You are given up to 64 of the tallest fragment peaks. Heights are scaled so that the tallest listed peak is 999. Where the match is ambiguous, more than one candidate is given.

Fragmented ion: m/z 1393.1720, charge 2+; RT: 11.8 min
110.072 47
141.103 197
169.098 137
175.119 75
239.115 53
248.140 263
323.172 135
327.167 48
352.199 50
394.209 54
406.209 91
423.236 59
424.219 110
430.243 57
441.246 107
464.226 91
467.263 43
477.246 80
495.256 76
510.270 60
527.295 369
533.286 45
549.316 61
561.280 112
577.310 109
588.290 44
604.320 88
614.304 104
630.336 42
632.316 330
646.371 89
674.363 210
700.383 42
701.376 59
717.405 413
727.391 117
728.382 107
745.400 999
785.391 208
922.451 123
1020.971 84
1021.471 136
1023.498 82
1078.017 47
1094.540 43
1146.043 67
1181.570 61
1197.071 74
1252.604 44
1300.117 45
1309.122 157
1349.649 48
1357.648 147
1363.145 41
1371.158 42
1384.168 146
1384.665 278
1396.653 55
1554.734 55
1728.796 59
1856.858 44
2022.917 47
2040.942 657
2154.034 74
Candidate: APPQTHLPSGASSGTGSASATHGGGSPPGTR [0.99]
Modifications: none
Chemical formula: C114H181N39O43
Matched intensity: 88%
Backbone bonds with an ion: 19 of 30
Source protein: Large proline-rich protein BAG6 (BAG6, P46379)
Position in protein: 88-118
Taxon: Homo sapiens
Measured neutral mass: 2784.329 Da
Order not shown by the fragments: P3-Q4, P8-S9, G10-A11, G14-T15, G16-S17, G23-S26, P28-T30
Annotation: 745.40 -> b7+, 2040.94 -> y24+, 717.41 -> a7+, 527.30 -> y5+, 632.32 -> b6+, 1384.67 -> p-NH3++, 248.14 -> b3-H2O+, 674.36 -> int PPQTHL, 785.39 -> y9+, 141.10 -> a2+, 1309.12 -> y29++, 1357.65 -> y30++, 1384.17 -> p-H2O++, 169.10 -> b2+, 1021.47 -> y24++ isotope, 323.17 -> int PPQ, 922.45 -> y10+, 727.39 -> b7-H2O+, 561.28 -> int PPQTH, 424.22 -> int PPQT, 577.31 -> int PQTHL, 614.30 -> b6-H2O+, 464.23 -> int PQTH, 604.32 -> a6+, 1020.97 -> y24++, 1023.50 -> y11+, 477.25 -> b5-H2O+, 495.26 -> b5+, 175.12 -> y1+, 2154.03 -> y25+, 1146.04 -> y26++, 1181.57 -> y13+, 510.27 -> y5-NH3+, 1728.80 -> y20+, 430.24 -> y4+, 1396.65 -> y16+, 1554.73 -> y18+, 394.21 -> b4+, 239.12 -> int TH, 352.20 -> int THL, 327.17 -> int PQT, 110.07 -> imm. H, 2022.92 -> y24-H2O+, 1300.12 -> y29-H2O++, 1252.60 -> y14+, 1856.86 -> y22+, 467.26 -> a5+, 1094.54 -> y12+

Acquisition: The specimen is from Homo sapiens. Recorded for this sample: material: bladder tissue; method: LC-MS/MS, Q Exactive HF. Digestion of the proteins employed trypsin. Precursors were fragmented using HCD.